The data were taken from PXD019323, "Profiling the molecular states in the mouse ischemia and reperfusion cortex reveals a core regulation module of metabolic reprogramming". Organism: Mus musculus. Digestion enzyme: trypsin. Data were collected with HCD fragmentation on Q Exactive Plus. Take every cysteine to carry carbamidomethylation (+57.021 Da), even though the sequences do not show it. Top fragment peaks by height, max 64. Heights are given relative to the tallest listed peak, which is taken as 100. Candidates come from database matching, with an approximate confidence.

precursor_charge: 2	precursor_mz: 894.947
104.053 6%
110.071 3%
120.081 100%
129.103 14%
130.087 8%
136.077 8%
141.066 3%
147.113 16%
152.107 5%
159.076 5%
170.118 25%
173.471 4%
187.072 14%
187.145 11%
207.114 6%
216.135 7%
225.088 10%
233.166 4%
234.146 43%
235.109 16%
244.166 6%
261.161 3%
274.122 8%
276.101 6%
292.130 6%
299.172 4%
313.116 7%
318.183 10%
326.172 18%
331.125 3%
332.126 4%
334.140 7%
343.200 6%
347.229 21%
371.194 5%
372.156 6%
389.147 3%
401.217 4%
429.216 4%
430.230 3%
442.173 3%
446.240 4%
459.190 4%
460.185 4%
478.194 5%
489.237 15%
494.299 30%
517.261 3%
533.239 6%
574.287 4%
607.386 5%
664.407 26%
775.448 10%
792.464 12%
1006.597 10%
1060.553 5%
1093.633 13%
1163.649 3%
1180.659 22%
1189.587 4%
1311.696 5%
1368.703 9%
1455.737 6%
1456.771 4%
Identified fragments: [(147.113, "y1 +K"), (234.146, "y2 +S"), (347.229, "y3 +L"), (494.299, "y4 +F"), (607.386, "y5 +L"), (664.407, "y6 +G"), (792.464, "y7 +Q"), (1006.597, "y8 +K(hib)"), (1093.633, "y9 +S"), (1180.659, "y10 +S"), (1311.696, "y11 +M"), (187.072, "b2 +AD"), (334.140, "b3 +F"), (478.194, "b5 +SG"), (129.103, "y1-18"), (130.087, "y1-17"), (216.135, "y2-18"), (460.185, "b5-18"), (159.076, "a2"), (207.114, "internal FS-28"), (233.166, "internal LF-28"), (235.109, "internal FS"), (261.161, "internal LF"), (274.122, "internal FSG-18"), (276.101, "internal SGM"), (292.130, "internal FSG"), (299.172, "internal QGL"), (318.183, "internal GLF"), (343.200, "internal K(hib)Q"), (430.230, "internal SK(hib)Q"), (446.240, "internal QGLF"), (517.261, "internal SSK(hib)Q"), (104.053, "imm(M)"), (120.081, "imm(F)")]
Top hit: ADFSGMSSK(hib)QGLFLSK
Confidence: strong, 90%
PTMs: hydroxyisobutyrylation on K9
Explained intensity: 69%
Bond coverage: 13 of 15
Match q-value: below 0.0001
Observed mass: 1787.879 Da